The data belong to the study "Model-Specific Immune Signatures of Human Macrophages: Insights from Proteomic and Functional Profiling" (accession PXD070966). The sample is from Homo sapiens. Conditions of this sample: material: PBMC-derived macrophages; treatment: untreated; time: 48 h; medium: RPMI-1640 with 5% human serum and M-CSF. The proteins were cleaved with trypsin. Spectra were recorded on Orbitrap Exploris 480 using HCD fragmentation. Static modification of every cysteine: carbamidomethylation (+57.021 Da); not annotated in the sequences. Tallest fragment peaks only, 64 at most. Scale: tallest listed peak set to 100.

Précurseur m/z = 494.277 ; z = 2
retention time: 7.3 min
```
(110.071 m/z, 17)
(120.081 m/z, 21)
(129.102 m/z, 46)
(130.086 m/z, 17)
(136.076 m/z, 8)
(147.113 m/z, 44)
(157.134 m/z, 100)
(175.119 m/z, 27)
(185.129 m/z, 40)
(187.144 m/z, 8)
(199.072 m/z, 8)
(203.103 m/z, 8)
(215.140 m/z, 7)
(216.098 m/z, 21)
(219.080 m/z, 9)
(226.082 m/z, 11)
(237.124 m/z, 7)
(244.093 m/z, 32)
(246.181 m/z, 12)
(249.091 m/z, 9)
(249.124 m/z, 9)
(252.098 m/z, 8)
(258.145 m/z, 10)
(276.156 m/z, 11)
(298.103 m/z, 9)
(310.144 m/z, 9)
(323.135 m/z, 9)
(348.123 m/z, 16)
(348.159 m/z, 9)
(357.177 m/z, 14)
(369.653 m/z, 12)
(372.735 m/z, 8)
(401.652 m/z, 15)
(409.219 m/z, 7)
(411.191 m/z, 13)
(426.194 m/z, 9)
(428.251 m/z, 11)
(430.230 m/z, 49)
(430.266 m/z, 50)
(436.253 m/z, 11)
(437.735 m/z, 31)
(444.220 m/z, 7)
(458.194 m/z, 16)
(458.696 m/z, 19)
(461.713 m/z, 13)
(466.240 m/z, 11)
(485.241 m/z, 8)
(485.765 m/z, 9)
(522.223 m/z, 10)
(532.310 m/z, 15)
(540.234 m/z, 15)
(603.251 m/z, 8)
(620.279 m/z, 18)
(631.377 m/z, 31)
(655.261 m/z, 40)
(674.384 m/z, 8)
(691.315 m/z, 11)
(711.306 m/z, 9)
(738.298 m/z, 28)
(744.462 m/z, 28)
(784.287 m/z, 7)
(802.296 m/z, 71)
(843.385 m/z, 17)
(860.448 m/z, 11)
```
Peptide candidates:
- DQLVQKEK - near certain, 98%
Modifications: none
Calculated monoisotopic mass: 986.5397 Da
Share of listed intensity explained: 26%
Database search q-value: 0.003
Protein match: Zinc finger ZZ-type and EF-hand domain-containing protein 1 (ZZEF1, O43149)
Location: 224-231
Taxon: Homo sapiens
Neutral mass: 986.539 Da
Peptide ends: one end was not made by the enzyme
Annotation:
```
(110.071 m/z, 17) <?>
(120.081 m/z, 21) <?>
(129.102 m/z, 46) <y1-18>
(130.086 m/z, 17) <y1-17>
(136.076 m/z, 8) <?>
(147.113 m/z, 44) <y1>
(157.134 m/z, 100) <?>
(175.119 m/z, 27) <?>
(185.129 m/z, 40) <?>
(187.144 m/z, 8) <?>
(199.072 m/z, 8) <?>
(203.103 m/z, 8) <?>
(215.140 m/z, 7) <?>
(216.098 m/z, 21) <a2>
(219.080 m/z, 9) <?>
(226.082 m/z, 11) <b2-18>
(237.124 m/z, 7) <?>
(244.093 m/z, 32) <b2>
(246.181 m/z, 12) <?>
(249.091 m/z, 9) <?>
(249.124 m/z, 9) <?>
(252.098 m/z, 8) <?>
(258.145 m/z, 10) <y2-18>
(276.156 m/z, 11) <y2>
(298.103 m/z, 9) <?>
(310.144 m/z, 9) <?>
(323.135 m/z, 9) <?>
(348.123 m/z, 16) <?>
(348.159 m/z, 9) <?>
(357.177 m/z, 14) <b3>
(369.653 m/z, 12) <?>
(372.735 m/z, 8) <y6^2+>
(401.652 m/z, 15) <?>
(409.219 m/z, 7) <?>
(411.191 m/z, 13) <?>
(426.194 m/z, 9) <?>
(428.251 m/z, 11) <y7-17^2+>
(430.230 m/z, 49) <?>
(430.266 m/z, 50) <?>
(436.253 m/z, 11) <?>
(437.735 m/z, 31) <?>
(444.220 m/z, 7) <?>
(458.194 m/z, 16) <?>
(458.696 m/z, 19) <?>
(461.713 m/z, 13) <?>
(466.240 m/z, 11) <?>
(485.241 m/z, 8) <?>
(485.765 m/z, 9) <p-17^2+>
(522.223 m/z, 10) <?>
(532.310 m/z, 15) <y4>
(540.234 m/z, 15) <?>
(603.251 m/z, 8) <?>
(620.279 m/z, 18) <?>
(631.377 m/z, 31) <y5>
(655.261 m/z, 40) <?>
(674.384 m/z, 8) <?>
(691.315 m/z, 11) <?>
(711.306 m/z, 9) <?>
(738.298 m/z, 28) <?>
(744.462 m/z, 28) <y6>
(784.287 m/z, 7) <?>
(802.296 m/z, 71) <?>
(843.385 m/z, 17) <?>
(860.448 m/z, 11) <?>
```